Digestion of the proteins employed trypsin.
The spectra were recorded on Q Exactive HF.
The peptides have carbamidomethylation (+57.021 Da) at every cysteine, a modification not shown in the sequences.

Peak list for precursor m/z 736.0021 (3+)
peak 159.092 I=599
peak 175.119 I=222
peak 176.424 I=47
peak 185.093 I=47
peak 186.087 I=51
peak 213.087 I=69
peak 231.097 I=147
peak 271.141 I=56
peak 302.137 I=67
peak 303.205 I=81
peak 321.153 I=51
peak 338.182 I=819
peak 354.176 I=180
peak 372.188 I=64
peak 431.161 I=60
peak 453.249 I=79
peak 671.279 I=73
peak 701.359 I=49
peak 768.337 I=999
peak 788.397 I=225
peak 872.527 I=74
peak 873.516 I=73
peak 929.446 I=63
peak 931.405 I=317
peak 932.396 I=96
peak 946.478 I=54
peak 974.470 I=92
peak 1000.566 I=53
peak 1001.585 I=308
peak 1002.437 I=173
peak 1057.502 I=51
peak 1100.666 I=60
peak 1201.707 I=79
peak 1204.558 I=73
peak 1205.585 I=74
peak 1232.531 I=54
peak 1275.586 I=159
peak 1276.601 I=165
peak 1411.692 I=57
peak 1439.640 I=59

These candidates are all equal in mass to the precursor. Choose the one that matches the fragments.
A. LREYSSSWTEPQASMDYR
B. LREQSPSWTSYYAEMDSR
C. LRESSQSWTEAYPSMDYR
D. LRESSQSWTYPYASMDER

LRESSQSWTEAYPSMDYR, labeled C.

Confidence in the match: 99%
Annotation:
  159.092 immonium W
  175.119 y1
  185.093 PS internal
  213.087 TE-18 internal
  231.097 TE internal
  302.137 TEA internal
  321.153 y2-17
  338.182 y2
  431.161 PSMD internal
  671.279 y5
  701.359 b6
  768.337 y6
  788.397 b7
  931.405 y7
  946.478 a8
  974.470 b8
  1002.437 y8
  1057.502 b9-18
  1204.558 b10
  1232.531 y10
  1275.586 b11